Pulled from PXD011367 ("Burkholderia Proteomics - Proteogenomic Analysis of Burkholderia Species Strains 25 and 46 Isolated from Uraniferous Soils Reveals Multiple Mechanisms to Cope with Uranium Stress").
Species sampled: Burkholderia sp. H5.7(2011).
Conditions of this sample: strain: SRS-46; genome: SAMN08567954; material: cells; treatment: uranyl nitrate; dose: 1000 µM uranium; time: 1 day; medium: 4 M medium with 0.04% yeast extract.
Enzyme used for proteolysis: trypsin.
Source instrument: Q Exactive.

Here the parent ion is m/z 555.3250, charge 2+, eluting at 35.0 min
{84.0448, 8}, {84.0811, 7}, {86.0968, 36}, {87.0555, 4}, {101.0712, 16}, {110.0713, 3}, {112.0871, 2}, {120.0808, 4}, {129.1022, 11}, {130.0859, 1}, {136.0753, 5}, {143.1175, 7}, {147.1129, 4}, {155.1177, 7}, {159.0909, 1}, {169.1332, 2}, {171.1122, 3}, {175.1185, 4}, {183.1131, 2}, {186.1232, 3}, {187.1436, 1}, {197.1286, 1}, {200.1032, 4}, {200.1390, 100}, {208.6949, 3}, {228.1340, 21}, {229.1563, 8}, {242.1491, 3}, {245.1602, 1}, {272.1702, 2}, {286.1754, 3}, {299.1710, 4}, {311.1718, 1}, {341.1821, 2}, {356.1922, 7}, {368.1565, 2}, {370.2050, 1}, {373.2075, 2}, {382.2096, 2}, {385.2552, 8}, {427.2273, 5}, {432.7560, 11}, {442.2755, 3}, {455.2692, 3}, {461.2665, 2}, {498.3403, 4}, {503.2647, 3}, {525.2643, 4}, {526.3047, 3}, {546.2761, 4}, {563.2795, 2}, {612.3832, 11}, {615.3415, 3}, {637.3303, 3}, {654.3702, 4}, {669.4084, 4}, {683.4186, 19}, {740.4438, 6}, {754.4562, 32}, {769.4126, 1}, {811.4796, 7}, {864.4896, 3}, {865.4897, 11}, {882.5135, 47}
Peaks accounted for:
ion	m/z
y(2) +PL	229.1563
y(3) +R	385.2552
y(4) +I	498.3403
y(5) +N	612.3832
y(6) +A	683.4186
y(7) +A	754.4562
y(8) +Q	882.5135
b(2) +[Carbamidomethyl]-GL	228.1340
b(3) +Q	356.1922
b(4) +A	427.2273
y(8)-NH3	865.4897
a(1)	87.0555
a(2)	200.1390
QA internal	200.1032
LQ internal	242.1491
ANI internal	299.1710
AANI internal	370.2050
ANIR internal	455.2692
imm Q-NH3	84.0448
imm L/I	86.0968
imm Q	101.0712
imm R-NH3	112.0871
Peptide matches:
  [Carbamidomethyl]-GLQAANIRPL: fair
Precursor neutral mass: 1108.635 Da